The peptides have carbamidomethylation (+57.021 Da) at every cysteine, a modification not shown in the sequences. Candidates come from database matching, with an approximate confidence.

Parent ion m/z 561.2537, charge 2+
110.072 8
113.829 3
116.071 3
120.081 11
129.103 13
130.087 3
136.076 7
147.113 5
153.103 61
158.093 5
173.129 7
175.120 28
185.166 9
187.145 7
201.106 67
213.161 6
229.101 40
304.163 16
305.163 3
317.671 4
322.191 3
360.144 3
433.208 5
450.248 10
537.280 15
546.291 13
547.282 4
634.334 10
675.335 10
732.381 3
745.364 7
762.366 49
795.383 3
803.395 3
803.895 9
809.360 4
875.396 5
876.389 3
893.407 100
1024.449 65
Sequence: PMMSELEER, 99%
PTMs: none | Theoretical neutral mass: 1120.4893 Da | Mass error: +3.2 ppm | Bond coverage: 8 of 8 | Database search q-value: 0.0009 | Protein: Laminin subunit gamma-2 (LAMC2, Q13753) | Protein's organism: Homo sapiens
Peaks accounted for:
* 893.407 = y7
* 201.106 = a2
* 1024.449 = y8
* 762.366 = y6
* 229.101 = b2
* 175.120 = y1
* 304.163 = y2
* 546.291 = y4
* 675.335 = y5
* 875.396 = y7-H2O
* 158.093 = y1-NH3
* 433.208 = y3
* 876.389 = y7-NH3
* 360.144 = b3

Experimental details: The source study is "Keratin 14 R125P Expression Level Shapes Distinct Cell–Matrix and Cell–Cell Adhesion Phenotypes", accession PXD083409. Species of origin: Homo sapiens. The digest was prepared with trypsin. The measurements were made on Q Exactive HF.